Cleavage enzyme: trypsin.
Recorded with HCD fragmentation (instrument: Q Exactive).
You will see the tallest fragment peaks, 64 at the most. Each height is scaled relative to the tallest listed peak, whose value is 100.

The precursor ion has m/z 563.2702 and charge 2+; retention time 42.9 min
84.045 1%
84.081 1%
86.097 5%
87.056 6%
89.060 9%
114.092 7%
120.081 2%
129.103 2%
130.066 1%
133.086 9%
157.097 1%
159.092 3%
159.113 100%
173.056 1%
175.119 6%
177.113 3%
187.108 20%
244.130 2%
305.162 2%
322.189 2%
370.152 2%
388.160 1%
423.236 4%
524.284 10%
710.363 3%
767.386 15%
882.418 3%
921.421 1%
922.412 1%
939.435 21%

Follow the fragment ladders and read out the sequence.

The precursor appears at m/z 563.2702 with charge 2+; its neutral mass is 1124.526 Da.

Series: y; read from: C-terminus; start: water plus a proton (19.018):
y1 175.119: +156.101 = R
y2 322.189: +147.070 = F
y3 423.236: +101.047 = T
y4 524.284: +101.048 = T
y5 710.363: +186.079 = W
y6 767.386: +57.023 = G
y7 882.418: +115.032 = D
y8 939.435: +57.017 = G
Whole peptide (MH+) minus the last y ion: 186.10 = maybe W, or S + V; order not shown

With a proton (1.007) as the starting point, the b ladder from the N-terminus reads:
b2 187.108: +186.101 = maybe S + V; order not shown
b3 244.130: +57.022 = G

Partial sequence: <gap 186.101>GDGWTTFR.

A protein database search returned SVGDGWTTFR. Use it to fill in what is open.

- SV: calculated 186.100, observed 186.101
Peptide mass: 1124.525 Da (calculated).

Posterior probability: 0.99
Peak labels:
120.081: immonium F
129.103: int. VG-CO
157.097: int. VG
159.092: immonium W
159.113: a(2)
173.056: int. GD
175.119: y(1)
187.108: b(2)
244.130: b(3)
305.162: y(2)-NH3
322.189: y(2)
423.236: y(3)
524.284: y(4)
710.363: y(5)
767.386: y(6)
882.418: y(7)
921.421: y(8)-H2O
922.412: y(8)-NH3
939.435: y(8)